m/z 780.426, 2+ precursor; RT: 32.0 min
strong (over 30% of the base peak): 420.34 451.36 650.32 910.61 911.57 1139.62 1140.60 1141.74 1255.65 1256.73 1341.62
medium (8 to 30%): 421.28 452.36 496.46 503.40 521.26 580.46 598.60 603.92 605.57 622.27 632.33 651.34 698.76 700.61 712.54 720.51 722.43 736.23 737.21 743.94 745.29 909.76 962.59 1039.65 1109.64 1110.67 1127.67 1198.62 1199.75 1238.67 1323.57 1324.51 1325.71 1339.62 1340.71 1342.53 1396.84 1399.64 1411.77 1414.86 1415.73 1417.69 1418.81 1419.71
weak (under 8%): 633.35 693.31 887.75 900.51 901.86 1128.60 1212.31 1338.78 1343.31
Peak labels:
m/z 451.36: y1 +K[iTRAQ8plex]
m/z 598.60: y2 +F
m/z 712.54: y3 +N
m/z 910.61: y5 +PT
m/z 1039.65: y6 +E
m/z 1140.60: y7 +T
m/z 420.34: b1 +[iTRAQ8plex]-D
m/z 521.26: b2 +T
m/z 650.32: b3 +E
m/z 962.59: b6 +PTN
m/z 1109.64: b7 +F
m/z 580.46: y2-H2O
m/z 503.40: b2-H2O
m/z 632.33: b3-H2O
m/z 421.28: b1 13C
m/z 452.36: y1 13C
m/z 651.34: b3 13C
m/z 911.57: y5 13C
m/z 1110.67: b7 13C
m/z 1141.74: y7 13C
Peptide call: [iTRAQ8plex]-DTEPTNFK[iTRAQ8plex] - very high, 99%
Modified residues: an iTRAQ 8-plex tag on the N-terminus and an iTRAQ 8-plex tag on K8 | Formula: C55[13C]14H110N16[15N]2O22 | Theoretical neutral mass: 1558.8452 Da | Backbone bonds with an ion: 6 of 7 | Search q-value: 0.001

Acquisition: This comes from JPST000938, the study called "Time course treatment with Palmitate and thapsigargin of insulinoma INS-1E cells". The biological material was derived from Rattus rattus. Sample details: material: INS-1E insulinoma cells; strain: INS-1E. Protease used: trypsin. The mass spectrometer used was LTQ Orbitrap Velos, with CID as the fragmentation method. Expect fragment mass errors of up to 0.5 m/z.